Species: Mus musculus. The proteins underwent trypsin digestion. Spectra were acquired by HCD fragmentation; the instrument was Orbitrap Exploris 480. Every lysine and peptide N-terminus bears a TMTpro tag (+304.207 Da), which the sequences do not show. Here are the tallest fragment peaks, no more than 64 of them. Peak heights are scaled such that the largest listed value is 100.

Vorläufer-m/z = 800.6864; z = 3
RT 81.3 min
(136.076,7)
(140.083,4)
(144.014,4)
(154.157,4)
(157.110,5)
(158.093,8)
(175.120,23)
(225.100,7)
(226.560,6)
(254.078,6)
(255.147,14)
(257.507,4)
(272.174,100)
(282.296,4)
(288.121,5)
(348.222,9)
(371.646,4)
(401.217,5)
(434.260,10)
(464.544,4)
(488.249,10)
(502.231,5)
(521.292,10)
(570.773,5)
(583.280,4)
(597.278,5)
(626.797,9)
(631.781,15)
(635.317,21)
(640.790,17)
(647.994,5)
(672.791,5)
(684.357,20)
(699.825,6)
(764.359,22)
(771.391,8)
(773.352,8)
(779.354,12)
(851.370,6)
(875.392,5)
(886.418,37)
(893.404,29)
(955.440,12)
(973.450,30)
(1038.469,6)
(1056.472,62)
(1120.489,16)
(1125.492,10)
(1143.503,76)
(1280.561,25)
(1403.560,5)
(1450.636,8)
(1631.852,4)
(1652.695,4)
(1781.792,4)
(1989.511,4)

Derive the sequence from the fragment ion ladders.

Precursor at m/z 800.6864 and 3+, hence neutral mass 2399.037 Da.

Start at 19.018 (water plus a proton) and follow the y series from the C-terminus:
y1 175.120: +156.102 = R
y2 272.174: +97.054 = P
y3 401.217: +129.043 = E
y4 488.249: +87.032 = S
y5 635.317: +147.068 = F
y6 764.359: +129.042 = E
y7 893.404: +129.045 = E
y8 1056.472: +163.068 = Y
y9 1143.503: +87.031 = S
y10 1280.561: +137.058 = H
Whole peptide (MH+) minus the last y ion: 1119.48 = an open gap

Here is the b series, read from the N-terminus and starting from a proton (1.007):
b1 434.260: +433.253 = E with the terminal +304.21
b2 521.292: +87.032 = S
b3 684.357: +163.065 = Y
b4 771.391: +87.034 = S
b5 886.418: +115.027 = D
b6 973.450: +87.032 = S
b7 1120.489: +147.039 = M(+15.99)

Answer: the peptide is ESYSDSM(ox)HSYEEFSEPR, with calculated mass 2399.018 Da.

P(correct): 99%
Peak annotations: y2 = 272.174; y9 = 1143.503; y8 = 1056.472; b5 = 886.418; b6 = 973.450; y7 = 893.404; y10 = 1280.561; y1 = 175.120; y6 = 764.359; y5 = 635.317; b3 = 684.357; y10++ = 640.790; b7 = 1120.489; y10-H2O++ = 631.781; y2-NH3 = 255.147; parent-CH4SO+++ = 779.354; b6-H2O = 955.440; y9-H2O = 1125.492; b2 = 521.292; b1 = 434.260; y4 = 488.249; y1-NH3 = 158.093; b4 = 771.391; y12-CH4SO = 1450.636; internal HS = 225.100; immonium Y = 136.076; y8-H2O = 1038.469; y7-H2O = 875.392; b9++ = 672.791; y1-H2O = 157.110; y3 = 401.217; y14-CH4SO = 1652.695